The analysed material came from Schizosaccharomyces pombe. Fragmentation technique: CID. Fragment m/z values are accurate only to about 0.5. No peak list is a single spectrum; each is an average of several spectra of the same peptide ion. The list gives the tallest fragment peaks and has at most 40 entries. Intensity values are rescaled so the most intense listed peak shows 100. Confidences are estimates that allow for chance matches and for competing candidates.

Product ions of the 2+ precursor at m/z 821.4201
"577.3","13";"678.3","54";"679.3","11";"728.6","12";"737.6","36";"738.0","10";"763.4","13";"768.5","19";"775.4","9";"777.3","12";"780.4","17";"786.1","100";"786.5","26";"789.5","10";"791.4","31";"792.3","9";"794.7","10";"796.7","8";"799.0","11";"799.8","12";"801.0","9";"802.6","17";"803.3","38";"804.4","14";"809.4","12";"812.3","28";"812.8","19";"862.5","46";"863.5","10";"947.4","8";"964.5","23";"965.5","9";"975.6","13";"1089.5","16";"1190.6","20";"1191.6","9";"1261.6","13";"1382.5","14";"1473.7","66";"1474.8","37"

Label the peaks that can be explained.
577.3 is y(5), 678.3 is y(6), 791.4 is y(7), 862.5 is y(8), 975.6 is y(9), 1089.5 is y(10), 1190.6 is y(11), 1261.6 is y(12), 1473.7 is y(14), 737.6 is y(14)(2+), 786.1 is y(15)(2+), 780.4 is b(8), 964.5 is b(10), 1382.5 is b(14), 763.4 is b(8)-NH3, 947.4 is b(10)-NH3, 812.3 is prec-H2O(2+), 679.3 is y(6) 13C, 792.3 is y(7) 13C, 863.5 is y(8) 13C, 965.5 is b(10) 13C, 1191.6 is y(11) 13C, 1474.8 is y(14) 13C

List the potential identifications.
{"APPDATNLAITSDDLK": 0.99}

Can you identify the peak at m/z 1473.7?
Peak at m/z 1473.7, assigned y(14): the last 14 residues (PDATNLAITSDDLK), charge 1+.